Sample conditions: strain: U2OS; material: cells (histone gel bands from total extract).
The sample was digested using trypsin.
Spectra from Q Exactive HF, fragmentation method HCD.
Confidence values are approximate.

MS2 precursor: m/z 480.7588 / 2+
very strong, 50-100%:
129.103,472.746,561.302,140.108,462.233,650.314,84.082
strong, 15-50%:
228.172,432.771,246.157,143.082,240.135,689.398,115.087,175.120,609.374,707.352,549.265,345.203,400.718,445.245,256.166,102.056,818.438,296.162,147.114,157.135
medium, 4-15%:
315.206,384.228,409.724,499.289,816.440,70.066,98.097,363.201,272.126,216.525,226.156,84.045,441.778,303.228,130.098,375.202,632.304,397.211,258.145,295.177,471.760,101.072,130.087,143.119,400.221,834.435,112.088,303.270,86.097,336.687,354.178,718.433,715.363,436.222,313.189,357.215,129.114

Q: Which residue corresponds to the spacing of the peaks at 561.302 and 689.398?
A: The residue matching the gap of 128.096 is lysine (K), residue mass 128.095.

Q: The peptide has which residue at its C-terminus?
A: Arginine, R.

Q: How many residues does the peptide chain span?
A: 9 residues.

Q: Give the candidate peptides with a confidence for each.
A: AAEKVSEAR
Estimated confidence: 99%

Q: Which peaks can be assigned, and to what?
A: 84.045 immonium E-H2O | 84.082 immonium K-NH3 | 102.056 immonium E | 112.088 immonium R-NH3 | 115.087 a2 | 129.114 immonium R | 143.082 b2 | 175.120 y1 | 246.157 y2 | 272.126 b3 | 315.206 internal-KVS | 336.687 y6-NH3^2 | 345.203 y6^2 | 357.215 internal-EKV | 375.202 y3 | 400.221 b4 | 400.718 y7-H2O^2 | 409.724 y7^2 | 445.245 y8^2 | 462.233 y4 | 471.760 prec-H2O^2 | 499.289 b5 | 561.302 y5 | 689.398 y6 | 715.363 b7 | 818.438 y7